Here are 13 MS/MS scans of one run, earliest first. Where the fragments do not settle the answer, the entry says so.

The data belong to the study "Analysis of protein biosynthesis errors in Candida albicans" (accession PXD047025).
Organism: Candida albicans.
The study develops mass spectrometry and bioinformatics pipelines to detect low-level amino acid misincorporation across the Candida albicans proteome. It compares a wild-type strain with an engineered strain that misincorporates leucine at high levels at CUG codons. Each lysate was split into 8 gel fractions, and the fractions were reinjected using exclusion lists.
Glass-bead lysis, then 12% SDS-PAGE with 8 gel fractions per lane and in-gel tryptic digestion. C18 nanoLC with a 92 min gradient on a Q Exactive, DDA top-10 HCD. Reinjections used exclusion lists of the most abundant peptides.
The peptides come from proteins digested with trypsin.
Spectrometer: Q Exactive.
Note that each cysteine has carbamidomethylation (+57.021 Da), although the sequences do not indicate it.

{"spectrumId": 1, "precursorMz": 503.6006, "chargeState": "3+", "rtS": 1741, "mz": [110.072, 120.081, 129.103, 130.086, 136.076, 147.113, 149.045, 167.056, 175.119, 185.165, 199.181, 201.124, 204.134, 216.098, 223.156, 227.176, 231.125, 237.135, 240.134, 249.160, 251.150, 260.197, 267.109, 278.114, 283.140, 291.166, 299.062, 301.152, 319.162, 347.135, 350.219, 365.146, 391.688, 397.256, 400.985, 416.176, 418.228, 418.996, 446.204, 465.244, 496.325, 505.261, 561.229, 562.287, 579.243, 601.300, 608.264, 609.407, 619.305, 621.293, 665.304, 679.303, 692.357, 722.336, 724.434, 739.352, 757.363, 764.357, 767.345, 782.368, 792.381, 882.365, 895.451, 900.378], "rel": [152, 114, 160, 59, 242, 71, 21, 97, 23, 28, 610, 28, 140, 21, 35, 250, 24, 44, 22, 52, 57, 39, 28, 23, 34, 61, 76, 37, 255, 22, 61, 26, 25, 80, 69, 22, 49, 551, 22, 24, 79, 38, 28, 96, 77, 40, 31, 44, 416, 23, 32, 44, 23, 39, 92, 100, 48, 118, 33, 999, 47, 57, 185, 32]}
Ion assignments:
y1 +K: 147.113
y2 +I: 260.197
y3 +H: 397.256
y4 +V: 496.325
y5 +L: 609.407
y6 +D: 724.434
b8: 900.378
y1-H2O: 129.103
y1-NH3: 130.086
b2-H2O: 240.134
b7-H2O: 767.345
b8-H2O: 882.365
immonium H: 110.072
immonium F: 120.081
Peptide: EKHEGGFDLVHIK (prob. 0.90)
Cleavages seen: 6 of 12
Residues the ladder does not order: E1-F7

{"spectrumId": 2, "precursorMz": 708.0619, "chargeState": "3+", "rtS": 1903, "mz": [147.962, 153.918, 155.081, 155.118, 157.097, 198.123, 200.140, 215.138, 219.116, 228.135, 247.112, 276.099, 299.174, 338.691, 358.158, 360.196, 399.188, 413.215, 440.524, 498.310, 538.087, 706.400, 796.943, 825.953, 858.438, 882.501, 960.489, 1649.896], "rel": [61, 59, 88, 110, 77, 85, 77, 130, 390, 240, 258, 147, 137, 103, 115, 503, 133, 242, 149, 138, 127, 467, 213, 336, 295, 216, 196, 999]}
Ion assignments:
y16 2+: 796.943
y17 +G: 1649.896
b2 +M[+15.9949]V: 247.112
b3 +L: 360.196
b7-H2O: 706.400
a2: 219.116
internal-GP: 155.081
internal-NL-CO: 200.140
internal-NL: 228.135
Peptide: M[+15.9949]VLIGPPGAGKGTQAPNLKEK (prob. 0.60)

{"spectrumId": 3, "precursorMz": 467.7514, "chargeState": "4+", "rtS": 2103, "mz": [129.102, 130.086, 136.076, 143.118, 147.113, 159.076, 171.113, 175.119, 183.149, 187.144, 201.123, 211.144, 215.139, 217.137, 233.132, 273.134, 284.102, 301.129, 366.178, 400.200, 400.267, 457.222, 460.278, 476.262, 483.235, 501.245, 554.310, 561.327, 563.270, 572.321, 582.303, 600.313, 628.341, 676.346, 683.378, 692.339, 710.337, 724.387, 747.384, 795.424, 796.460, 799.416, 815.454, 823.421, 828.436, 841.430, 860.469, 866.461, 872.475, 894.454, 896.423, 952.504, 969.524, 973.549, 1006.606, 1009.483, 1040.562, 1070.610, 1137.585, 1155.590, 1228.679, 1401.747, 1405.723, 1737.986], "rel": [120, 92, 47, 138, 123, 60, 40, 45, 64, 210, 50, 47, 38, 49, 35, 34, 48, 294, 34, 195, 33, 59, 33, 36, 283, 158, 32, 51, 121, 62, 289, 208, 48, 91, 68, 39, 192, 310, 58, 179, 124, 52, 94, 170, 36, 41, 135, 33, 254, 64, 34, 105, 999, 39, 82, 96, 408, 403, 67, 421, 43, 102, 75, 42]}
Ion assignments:
y1 +K: 147.113
y6: 815.454
y7 +G: 872.475
y8 +P: 969.524
y9 +A: 1040.562
y10 +D: 1155.590
b2 +YH: 301.129
b3 +V: 400.200
b4 +T: 501.245
b5 +V: 600.313
y1-H2O: 129.102
y1-NH3: 130.086
y8-NH3: 952.504
y8-H2O 2+: 476.262
y10-H2O: 1137.585
b4-H2O: 483.235
b5-H2O: 582.303
a2: 273.134
a5: 572.321
internal-VT: 201.123
internal-PGHRD: 563.270
internal-PGHRDF: 710.337
immonium Y: 136.076
Peptide: YHVTVIDAPGHRDFIK (prob. 0.99)
Cleavages seen: 10 of 15
Residues the ladder does not order: Y1-H2, H11-I15

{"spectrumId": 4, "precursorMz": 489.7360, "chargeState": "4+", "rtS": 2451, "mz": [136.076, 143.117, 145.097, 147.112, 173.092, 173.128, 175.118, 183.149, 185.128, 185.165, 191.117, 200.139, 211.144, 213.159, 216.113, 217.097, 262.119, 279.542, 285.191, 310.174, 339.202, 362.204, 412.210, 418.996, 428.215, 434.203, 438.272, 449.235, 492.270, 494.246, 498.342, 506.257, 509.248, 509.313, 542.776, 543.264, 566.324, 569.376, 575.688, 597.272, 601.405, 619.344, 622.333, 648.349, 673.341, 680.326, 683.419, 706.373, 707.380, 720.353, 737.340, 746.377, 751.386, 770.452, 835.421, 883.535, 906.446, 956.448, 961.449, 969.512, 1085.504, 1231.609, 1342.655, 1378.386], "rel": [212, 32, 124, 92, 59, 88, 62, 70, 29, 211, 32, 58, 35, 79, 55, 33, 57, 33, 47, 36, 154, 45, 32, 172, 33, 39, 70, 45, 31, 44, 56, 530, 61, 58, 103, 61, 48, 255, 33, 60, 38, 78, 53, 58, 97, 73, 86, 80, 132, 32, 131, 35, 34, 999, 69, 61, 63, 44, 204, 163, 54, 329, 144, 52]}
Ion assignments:
y1 +K: 147.112
y8: 969.512
y9 2+ +D: 542.776
y10 +F: 1231.609
y11 2+ +Q: 680.326
b2 +TA: 173.092
b4 +FN: 434.203
b5 +Y: 597.272
y6-H2O: 751.386
y11-NH3: 1342.655
a2: 145.097
internal-REHA: 494.246
immonium Y: 136.076
Peptide: TAFNYQFDSIREHAEK (prob. 0.90)
Cleavages seen: 7 of 15
Residues the ladder does not order: T1-A2, F3-N4, S9-E15

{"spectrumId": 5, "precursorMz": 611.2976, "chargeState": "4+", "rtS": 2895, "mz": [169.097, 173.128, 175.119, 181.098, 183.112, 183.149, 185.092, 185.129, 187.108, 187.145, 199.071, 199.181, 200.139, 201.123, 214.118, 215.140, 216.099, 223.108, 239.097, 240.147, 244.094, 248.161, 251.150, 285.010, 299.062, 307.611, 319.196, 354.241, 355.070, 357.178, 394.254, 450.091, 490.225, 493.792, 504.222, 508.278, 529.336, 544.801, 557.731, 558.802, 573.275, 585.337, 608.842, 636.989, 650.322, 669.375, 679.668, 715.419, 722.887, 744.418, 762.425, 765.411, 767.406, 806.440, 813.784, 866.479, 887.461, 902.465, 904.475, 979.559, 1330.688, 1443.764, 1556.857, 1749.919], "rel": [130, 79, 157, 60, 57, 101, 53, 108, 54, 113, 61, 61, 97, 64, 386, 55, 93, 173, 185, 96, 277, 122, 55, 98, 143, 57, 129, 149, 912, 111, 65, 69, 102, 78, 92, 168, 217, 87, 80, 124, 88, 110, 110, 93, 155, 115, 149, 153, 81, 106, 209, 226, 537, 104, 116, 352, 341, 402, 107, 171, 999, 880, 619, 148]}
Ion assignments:
y2 +TK: 248.161
y3 +A: 319.196
y5 +PL: 529.336
y6 +W: 715.419
y8 +GD: 887.461
y9 2+ +K: 508.278
a2: 223.108
Peptide: YSGVCHTDLHAWKGDWPLATK (prob. 0.90)
Cleavages seen: 6 of 20
Residues the ladder does not order: Y1-W12, G14-D15, P17-L18, T20-K21

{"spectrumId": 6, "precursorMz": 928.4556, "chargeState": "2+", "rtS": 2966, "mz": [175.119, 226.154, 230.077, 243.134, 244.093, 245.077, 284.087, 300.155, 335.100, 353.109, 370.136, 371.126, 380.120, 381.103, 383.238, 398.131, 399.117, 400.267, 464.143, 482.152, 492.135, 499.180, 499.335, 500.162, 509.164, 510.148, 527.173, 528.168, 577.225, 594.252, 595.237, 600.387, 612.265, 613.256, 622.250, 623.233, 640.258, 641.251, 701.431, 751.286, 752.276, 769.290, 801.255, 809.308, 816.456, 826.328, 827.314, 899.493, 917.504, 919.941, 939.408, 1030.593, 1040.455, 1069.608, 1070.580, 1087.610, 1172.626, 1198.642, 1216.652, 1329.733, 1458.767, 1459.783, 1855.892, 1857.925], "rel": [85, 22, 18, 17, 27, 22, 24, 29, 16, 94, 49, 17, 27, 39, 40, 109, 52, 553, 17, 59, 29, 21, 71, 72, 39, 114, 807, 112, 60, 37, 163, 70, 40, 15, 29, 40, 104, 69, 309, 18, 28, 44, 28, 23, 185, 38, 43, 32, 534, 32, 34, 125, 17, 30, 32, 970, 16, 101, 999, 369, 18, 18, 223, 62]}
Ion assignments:
y1 +R: 175.119
y3 +PK: 400.267
y4 +V: 499.335
y5 +T: 600.387
y6 +T: 701.431
y7 +D: 816.456
y8 +T: 917.504
y9 +L: 1030.593
y10 +G: 1087.610
y11 +E: 1216.652
y12 +I: 1329.733
y13 +E: 1458.767
b3 +[-17.0265]-QGD: 284.087
b4 +N: 398.131
b5 +E: 527.173
b6 +I: 640.258
b8 +EG: 826.328
b9 +L: 939.408
b10 +T: 1040.455
y3-NH3: 383.238
y8-H2O: 899.493
y10-H2O: 1069.608
y10-NH3: 1070.580
y11-H2O: 1198.642
b4-H2O: 380.120
b4-NH3: 381.103
b5-H2O: 509.164
b5-NH3: 510.148
b6-H2O: 622.250
b6-NH3: 623.233
b7-H2O: 751.286
b7-NH3: 752.276
a4: 370.136
a5: 499.180
a6: 612.265
prec-NH3 2+: 919.941
prec: 1855.892
internal-PK: 226.154
internal-DN: 230.077
internal-EI: 243.134
internal-NE: 244.093
internal-IEG: 300.155
y13 isotope: 1459.783
Peptide: [-17.0265]-QGDNEIEGLTDTTVPKR (prob. 0.99)
Cleavages seen: 13 of 16
Residues the ladder does not order: Q1-D3, P15-K16

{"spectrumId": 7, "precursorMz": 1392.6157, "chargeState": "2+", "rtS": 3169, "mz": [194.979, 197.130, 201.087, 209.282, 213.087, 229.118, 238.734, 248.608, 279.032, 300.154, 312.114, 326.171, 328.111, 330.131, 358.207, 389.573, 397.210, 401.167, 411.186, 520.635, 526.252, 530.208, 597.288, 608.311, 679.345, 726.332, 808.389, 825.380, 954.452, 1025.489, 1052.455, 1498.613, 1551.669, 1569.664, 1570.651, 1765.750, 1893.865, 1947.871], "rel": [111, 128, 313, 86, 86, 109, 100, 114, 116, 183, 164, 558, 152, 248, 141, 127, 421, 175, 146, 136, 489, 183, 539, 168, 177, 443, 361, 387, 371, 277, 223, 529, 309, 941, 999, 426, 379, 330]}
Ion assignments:
b5: 608.311
b6 +A: 679.345
b7 +E: 808.389
b9 +DE: 1052.455
b13: 1498.613
b14 +A: 1569.664
b16 +PV: 1765.750
b14-H2O: 1551.669
b18-H2O: 1947.871
internal-VEA: 300.154
internal-PVE: 326.171
internal-EAE: 330.131
internal-APVE: 397.210
internal-EAEA: 401.167
internal-PVEAE: 526.252
internal-PVEAEA: 597.288
Peptide: SYKQTAEDETETDAPVEAEAEVEATA (prob. 0.90)
Cleavages seen: 7 of 25
Residues the ladder does not order: S1-T5, D8-E9, T10-D13, P15-V16, E17-A26

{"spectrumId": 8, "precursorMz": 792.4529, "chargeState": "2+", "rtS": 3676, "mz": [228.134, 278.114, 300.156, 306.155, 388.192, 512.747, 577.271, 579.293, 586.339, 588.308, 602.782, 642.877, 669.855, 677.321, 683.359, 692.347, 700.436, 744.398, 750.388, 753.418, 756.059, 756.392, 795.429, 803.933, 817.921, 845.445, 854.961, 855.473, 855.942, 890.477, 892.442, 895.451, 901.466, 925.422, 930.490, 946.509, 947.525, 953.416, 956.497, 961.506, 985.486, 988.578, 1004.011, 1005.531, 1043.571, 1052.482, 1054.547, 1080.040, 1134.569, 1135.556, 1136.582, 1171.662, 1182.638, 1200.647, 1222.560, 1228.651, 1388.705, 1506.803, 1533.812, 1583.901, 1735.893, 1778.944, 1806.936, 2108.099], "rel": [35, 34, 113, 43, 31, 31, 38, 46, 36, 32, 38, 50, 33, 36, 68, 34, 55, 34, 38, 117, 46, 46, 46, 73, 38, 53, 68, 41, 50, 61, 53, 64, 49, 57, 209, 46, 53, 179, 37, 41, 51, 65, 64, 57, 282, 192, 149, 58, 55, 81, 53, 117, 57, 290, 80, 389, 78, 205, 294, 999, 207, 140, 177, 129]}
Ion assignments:
y6: 700.436
y8 +DD: 930.490
y9 +I: 1043.571
y10 +K: 1171.662
y10 2+: 586.339
y11 2+ +L: 642.877
b3 +AVE: 300.156
prec: 1583.901
Peptide: AVELKIDDELLVAR (prob. 0.90)
Cleavages seen: 5 of 13
Residues the ladder does not order: A1-E3, E9-R14

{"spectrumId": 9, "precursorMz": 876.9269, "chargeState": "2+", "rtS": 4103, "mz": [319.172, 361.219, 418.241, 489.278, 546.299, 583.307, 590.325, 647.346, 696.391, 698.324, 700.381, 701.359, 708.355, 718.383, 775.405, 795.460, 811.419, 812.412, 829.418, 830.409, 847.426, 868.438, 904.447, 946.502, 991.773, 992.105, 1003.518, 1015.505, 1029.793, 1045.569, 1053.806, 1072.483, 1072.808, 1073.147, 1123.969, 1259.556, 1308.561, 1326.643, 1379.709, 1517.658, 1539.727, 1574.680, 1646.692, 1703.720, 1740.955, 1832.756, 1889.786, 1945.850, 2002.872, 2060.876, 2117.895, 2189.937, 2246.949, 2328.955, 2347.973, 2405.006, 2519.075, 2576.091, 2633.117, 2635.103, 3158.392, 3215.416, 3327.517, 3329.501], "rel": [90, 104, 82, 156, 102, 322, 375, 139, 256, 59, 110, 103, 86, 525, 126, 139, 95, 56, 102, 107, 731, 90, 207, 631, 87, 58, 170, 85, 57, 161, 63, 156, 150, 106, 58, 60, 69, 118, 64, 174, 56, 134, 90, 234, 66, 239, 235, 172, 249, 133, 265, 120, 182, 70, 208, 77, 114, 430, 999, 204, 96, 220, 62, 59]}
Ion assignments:
y6: 708.355
y12: 1379.709
y13 +C: 1539.727
Peptide: VNCTENTLLGEFDLK (prob. 0.60)

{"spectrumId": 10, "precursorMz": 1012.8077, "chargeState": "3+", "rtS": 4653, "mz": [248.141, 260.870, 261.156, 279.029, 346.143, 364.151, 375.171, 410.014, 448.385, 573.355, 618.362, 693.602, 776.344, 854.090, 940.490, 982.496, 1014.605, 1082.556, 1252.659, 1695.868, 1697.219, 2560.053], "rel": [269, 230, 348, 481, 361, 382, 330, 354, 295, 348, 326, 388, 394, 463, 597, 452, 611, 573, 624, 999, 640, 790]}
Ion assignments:
y2 +NK: 261.156
y9: 940.490
y11 +AA: 1082.556
y13 +GL: 1252.659
b3 +FDT: 364.151
b3-H2O: 346.143
Peptide: FDTVDEAVELANDSDYGLAAGIHSADVNK (prob. 0.60)

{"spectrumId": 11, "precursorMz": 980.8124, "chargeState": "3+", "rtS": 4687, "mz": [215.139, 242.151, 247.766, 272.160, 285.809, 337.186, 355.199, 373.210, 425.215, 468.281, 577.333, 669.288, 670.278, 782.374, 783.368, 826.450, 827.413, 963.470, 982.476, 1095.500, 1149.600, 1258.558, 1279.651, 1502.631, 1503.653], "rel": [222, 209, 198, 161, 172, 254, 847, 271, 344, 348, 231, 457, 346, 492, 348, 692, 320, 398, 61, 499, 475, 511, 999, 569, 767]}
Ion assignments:
y3 +SYR: 425.215
y5 +ED: 669.288
y6 +I: 782.374
y9 +DPT: 1095.500
y10 +Y: 1258.558
y12 +DE: 1502.631
b3 +SAL: 272.160
b4 +T: 373.210
b4-H2O: 355.199
b5-H2O: 468.281
internal-LT: 215.139
internal-IQ: 242.151
Peptide: SALTIQLIQSHFVDEYDPTIEDSYR (prob. 0.90)
Cleavages seen: 8 of 24
Residues the ladder does not order: S1-L3, I5-V13, D14-E15, D17-T19, E21-D22, S23-R25

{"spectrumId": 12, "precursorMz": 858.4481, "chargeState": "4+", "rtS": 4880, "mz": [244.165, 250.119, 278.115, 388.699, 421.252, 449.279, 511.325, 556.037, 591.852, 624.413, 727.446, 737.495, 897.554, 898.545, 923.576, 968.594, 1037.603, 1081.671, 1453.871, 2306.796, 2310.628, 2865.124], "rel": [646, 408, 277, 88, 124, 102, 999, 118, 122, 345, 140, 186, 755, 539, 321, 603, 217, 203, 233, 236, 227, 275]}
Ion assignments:
y8: 897.554
y8 2+: 449.279
y9 +A: 968.594
y10 +L: 1081.671
y14: 1453.871
y14 2+: 727.446
Peptide: NPADYDKINFDDEVDLIGLTTLAPGKDVILR (prob. 0.60)

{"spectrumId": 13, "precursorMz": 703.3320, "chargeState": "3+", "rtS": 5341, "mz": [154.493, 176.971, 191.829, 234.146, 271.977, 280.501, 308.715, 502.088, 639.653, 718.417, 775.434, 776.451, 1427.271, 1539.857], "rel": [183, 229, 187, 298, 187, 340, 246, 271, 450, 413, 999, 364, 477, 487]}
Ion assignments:
y2 +SK: 234.146
y8: 718.417
y9 +G: 775.434
Peptide: VDSNFFVDFMMGGVSAAVSK (prob. 0.60)